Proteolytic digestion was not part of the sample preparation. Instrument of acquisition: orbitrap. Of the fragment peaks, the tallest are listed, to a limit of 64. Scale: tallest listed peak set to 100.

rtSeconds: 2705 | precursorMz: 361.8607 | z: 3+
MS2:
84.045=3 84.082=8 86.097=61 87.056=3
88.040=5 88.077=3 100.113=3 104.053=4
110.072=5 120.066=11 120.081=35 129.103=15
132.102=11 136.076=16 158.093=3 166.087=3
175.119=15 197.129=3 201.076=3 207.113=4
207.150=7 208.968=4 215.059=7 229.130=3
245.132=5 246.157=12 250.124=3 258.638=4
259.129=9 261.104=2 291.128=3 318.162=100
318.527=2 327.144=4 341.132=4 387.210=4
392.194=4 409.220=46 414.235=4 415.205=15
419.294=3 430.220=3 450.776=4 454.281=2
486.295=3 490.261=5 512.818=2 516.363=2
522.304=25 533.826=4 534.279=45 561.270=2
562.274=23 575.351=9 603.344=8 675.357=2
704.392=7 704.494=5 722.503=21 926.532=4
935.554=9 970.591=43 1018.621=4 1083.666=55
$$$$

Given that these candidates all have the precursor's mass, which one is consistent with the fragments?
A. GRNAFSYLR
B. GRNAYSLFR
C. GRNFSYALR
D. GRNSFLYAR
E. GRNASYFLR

Candidate D: GRNSFLYAR.

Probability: 99%
Fragment assignments: y1 (175.119) | y2 (246.157) | y3 (409.220) | y4 (522.304) | b4 (415.205) | b5 (562.274) | b6 (675.357) | y1-NH3 (158.093) | y2-NH3 (229.130) | y3-NH3 (392.194) | a4 (387.210) | a5 (534.279) | imm L/I (86.097) | imm N (87.056) | imm F (120.081) | imm Y (136.076)